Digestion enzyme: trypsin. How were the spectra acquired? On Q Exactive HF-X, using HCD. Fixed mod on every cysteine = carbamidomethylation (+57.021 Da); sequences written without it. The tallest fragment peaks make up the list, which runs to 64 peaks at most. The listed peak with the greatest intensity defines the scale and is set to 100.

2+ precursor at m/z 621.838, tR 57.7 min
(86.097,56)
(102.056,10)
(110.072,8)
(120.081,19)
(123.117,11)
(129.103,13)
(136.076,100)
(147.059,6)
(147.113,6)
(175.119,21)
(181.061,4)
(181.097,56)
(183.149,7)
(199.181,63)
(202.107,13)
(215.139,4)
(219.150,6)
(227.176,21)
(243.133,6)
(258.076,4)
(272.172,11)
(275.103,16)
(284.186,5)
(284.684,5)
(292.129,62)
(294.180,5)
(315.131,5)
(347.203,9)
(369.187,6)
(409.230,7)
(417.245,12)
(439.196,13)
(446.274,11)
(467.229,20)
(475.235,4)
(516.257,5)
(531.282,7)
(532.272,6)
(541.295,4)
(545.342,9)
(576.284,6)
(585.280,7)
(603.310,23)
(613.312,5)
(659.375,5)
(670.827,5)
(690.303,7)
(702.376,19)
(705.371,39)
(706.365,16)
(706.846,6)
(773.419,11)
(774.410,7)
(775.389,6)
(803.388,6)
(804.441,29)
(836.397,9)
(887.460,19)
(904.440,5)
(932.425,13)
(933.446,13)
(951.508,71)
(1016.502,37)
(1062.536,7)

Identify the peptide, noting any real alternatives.
1. LIENAVADLER (99%)

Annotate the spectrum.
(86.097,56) [immonium L/I]
(102.056,10) [immonium E]
(110.072,8) [?]
(120.081,19) [?]
(123.117,11) [?]
(129.103,13) [?]
(136.076,100) [?]
(147.059,6) [?]
(147.113,6) [?]
(175.119,21) [y1]
(181.061,4) [?]
(181.097,56) [?]
(183.149,7) [?]
(199.181,63) [a2]
(202.107,13) [?]
(215.139,4) [?]
(219.150,6) [?]
(227.176,21) [b2]
(243.133,6) [?]
(258.076,4) [?]
(272.172,11) [?]
(275.103,16) [?]
(284.186,5) [?]
(284.684,5) [?]
(292.129,62) [?]
(294.180,5) [?]
(315.131,5) [int ENA]
(347.203,9) [?]
(369.187,6) [?]
(409.230,7) [?]
(417.245,12) [y3]
(439.196,13) [?]
(446.274,11) [?]
(467.229,20) [?]
(475.235,4) [?]
(516.257,5) [?]
(531.282,7) [?]
(532.272,6) [y4]
(541.295,4) [b5]
(545.342,9) [?]
(576.284,6) [?]
(585.280,7) [?]
(603.310,23) [y5]
(613.312,5) [?]
(659.375,5) [?]
(670.827,5) [?]
(690.303,7) [?]
(702.376,19) [y6]
(705.371,39) [?]
(706.365,16) [?]
(706.846,6) [?]
(773.419,11) [y7]
(774.410,7) [?]
(775.389,6) [?]
(803.388,6) [?]
(804.441,29) [?]
(836.397,9) [?]
(887.460,19) [y8]
(904.440,5) [?]
(932.425,13) [?]
(933.446,13) [?]
(951.508,71) [?]
(1016.502,37) [y9]
(1062.536,7) [?]
Probable second peptide in the scan: YQFVCVVATR [z=2] - b2 at 292.129, y3 at 347.203, b3 at 439.196, y4 at 446.274, y5 at 545.342, y6 at 705.371, y7 at 804.441, y8 at 951.508